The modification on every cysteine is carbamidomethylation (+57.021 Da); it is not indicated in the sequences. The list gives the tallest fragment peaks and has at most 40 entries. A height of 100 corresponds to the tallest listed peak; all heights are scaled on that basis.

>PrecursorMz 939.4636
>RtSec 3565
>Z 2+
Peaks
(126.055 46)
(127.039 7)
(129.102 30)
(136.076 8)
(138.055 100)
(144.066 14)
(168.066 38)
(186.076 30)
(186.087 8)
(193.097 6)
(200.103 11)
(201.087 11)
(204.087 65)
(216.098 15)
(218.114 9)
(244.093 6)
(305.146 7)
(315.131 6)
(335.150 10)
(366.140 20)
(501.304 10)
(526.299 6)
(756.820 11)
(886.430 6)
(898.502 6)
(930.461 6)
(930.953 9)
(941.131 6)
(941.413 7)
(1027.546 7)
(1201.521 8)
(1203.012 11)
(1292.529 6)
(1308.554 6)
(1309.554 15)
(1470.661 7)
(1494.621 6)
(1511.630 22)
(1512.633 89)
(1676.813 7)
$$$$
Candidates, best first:
  SNKPVGTTIETTTNESQA (very likely, 90%)
Mods: none
Theoretical neutral mass: 1876.9014 Da
Mass error: +6.0 ppm
Share of listed intensity explained: 11%
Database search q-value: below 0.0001
Protein's organism: Bombyx mori
Measured neutral mass: 1876.913 Da
Fragment annotation:
218.114: y2+
305.146: y3+
526.299: b5+
898.502: b9+
1027.546: b10+
200.103: y2-H2O+
201.087: y2-NH3+
886.430: b17-NH3++
930.461: parent-H2O++
930.953: parent-NH3++

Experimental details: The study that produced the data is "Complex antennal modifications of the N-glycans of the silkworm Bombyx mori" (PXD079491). The sample under study is from Bombyx mori. Protease: trypsin. Run on Q Exactive HF, fragmented with HCD.